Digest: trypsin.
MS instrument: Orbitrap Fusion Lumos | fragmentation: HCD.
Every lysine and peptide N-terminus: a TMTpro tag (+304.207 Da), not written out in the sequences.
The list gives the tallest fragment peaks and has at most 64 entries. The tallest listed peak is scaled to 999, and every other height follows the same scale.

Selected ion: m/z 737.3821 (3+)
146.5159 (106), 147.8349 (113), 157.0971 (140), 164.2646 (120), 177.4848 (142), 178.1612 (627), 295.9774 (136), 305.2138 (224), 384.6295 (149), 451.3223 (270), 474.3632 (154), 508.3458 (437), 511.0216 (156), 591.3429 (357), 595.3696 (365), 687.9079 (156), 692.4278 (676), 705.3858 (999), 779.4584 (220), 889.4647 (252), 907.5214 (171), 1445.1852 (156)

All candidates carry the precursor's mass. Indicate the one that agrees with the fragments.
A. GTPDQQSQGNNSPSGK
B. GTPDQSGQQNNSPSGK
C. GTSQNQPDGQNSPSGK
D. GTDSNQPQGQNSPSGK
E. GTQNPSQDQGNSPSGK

Candidate E. Matching the b and y ions to the spectrum gives 5 for A, 5 for B, 5 for C, 5 for D and 8 for E.

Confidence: 99%
Annotation:
whole tag: 305.2138
y1: 451.3223
y2: 508.3458
b3: 591.3429
y3: 595.3696
y4: 692.4278
b4: 705.3858
y5: 779.4584
b6: 889.4647